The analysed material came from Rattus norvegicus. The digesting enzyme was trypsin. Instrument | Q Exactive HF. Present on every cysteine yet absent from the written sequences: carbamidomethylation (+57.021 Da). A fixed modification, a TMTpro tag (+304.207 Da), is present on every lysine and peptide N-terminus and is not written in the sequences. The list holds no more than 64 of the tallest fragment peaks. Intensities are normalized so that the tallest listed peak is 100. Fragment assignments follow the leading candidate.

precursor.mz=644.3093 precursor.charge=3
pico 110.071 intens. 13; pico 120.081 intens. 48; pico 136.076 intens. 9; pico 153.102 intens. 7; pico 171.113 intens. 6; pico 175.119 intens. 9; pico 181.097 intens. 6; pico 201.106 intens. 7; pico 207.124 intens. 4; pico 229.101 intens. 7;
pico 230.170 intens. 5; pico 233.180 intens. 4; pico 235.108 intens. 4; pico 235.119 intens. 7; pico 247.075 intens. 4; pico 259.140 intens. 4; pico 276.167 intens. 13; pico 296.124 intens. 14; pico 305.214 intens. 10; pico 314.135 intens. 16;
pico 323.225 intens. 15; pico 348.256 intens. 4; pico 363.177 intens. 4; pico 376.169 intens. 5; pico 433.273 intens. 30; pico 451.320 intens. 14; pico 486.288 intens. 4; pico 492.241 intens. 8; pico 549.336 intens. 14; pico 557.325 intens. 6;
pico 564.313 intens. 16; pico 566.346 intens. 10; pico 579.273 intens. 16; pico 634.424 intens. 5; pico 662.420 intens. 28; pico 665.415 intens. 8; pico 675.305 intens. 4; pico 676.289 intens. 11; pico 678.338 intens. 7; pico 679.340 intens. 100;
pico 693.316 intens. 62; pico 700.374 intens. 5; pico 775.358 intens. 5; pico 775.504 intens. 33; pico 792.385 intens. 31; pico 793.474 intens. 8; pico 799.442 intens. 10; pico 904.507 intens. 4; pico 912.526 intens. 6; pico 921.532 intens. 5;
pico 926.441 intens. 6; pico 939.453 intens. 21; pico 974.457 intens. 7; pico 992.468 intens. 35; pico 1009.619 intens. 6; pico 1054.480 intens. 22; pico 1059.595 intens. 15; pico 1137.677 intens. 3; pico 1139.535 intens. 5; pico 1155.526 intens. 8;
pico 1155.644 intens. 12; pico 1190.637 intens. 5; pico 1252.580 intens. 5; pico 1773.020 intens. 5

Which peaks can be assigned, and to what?
679.340 → b_3
693.316 → y_6
120.081 → immonium F
992.468 → b_6
792.385 → y_7
433.273 → b_1
1054.480 → y_9
939.453 → y_8
579.273 → y_5
564.313 → b_2
314.135 → int. DPT
296.124 → int. DPT-H2O
276.167 → y_2
676.289 → y_6-NH3
305.214 → intact tag
175.119 → y_1
1155.526 → y_10
492.241 → y_4
974.457 → b_6-H2O
1139.535 → b_7
1252.580 → y_11
775.358 → y_7-NH3
259.140 → y_2-NH3
247.075 → int. MD
675.305 → y_6-H2O

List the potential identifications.
QMDPTDFVNSSETR
How sure: 0.99

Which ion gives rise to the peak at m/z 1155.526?
The ion y_10 accounts for m/z 1155.526: the last 10 residues (TDFVNSSETR), charge 1+.